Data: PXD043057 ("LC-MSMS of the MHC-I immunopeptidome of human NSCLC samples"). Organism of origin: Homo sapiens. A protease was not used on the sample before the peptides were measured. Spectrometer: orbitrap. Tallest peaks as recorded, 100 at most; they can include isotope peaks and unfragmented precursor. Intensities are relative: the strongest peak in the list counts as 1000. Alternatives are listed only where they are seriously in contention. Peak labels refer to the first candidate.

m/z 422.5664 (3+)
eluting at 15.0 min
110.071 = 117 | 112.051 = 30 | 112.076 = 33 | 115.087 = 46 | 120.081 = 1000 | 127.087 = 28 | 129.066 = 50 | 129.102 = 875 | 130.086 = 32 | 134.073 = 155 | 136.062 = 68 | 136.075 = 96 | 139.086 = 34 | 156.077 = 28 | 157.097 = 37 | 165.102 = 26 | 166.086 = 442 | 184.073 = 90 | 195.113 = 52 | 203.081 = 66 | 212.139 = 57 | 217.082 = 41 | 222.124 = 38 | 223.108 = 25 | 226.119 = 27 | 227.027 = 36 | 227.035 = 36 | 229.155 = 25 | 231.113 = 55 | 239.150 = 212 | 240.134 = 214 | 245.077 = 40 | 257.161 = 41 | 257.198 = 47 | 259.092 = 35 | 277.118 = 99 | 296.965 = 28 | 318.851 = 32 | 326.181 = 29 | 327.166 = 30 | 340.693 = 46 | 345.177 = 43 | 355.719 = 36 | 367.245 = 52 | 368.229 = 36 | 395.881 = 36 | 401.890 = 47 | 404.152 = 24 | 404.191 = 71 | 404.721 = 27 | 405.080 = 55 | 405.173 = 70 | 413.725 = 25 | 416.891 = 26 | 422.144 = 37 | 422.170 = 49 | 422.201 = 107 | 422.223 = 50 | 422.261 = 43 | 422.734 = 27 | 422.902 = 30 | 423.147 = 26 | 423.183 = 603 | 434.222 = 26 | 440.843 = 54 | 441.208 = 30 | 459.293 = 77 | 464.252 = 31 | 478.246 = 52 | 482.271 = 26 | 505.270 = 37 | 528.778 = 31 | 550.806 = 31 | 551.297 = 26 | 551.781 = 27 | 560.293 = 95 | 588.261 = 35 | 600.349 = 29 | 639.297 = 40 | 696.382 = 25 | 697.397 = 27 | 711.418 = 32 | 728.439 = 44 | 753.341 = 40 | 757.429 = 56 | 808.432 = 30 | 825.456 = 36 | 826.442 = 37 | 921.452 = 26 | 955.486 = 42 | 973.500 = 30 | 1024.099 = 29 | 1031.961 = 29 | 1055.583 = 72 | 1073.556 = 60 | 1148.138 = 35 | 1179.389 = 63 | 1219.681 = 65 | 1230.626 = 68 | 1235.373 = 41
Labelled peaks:
b2-H2O^2	120.08
y1	166.09
b2-H2O	239.15
b2-NH3	240.13
b2	257.16
y2-H2O	277.12
internal-TKD-H2O	327.17
internal-TKD	345.18
b6-H2O^2	355.72
b3-H2O	367.25
b3-NH3	368.23
p-NH3^3	416.89
y8^2	505.27
b9^2	550.81
y9-H2O^2	560.29
y5	639.30
b6-NH3	711.42
b6	728.44
y6	753.34
Best candidate: KQKKNTKDEF, confident
Formula: C55H92N16O18
Monoisotopic mass: 1264.6776 Da
Error: -0.1 ppm
Explained intensity: 34%
Bonds covered: 5 of 9
Protein: Eukaryotic translation initiation factor 5B (EIF5B, O60841)
Protein positions: 778-787
Organism: Homo sapiens
Measured neutral mass: 1264.677 Da
Order not fixed by the main ion series: K1-Q2, K7-E9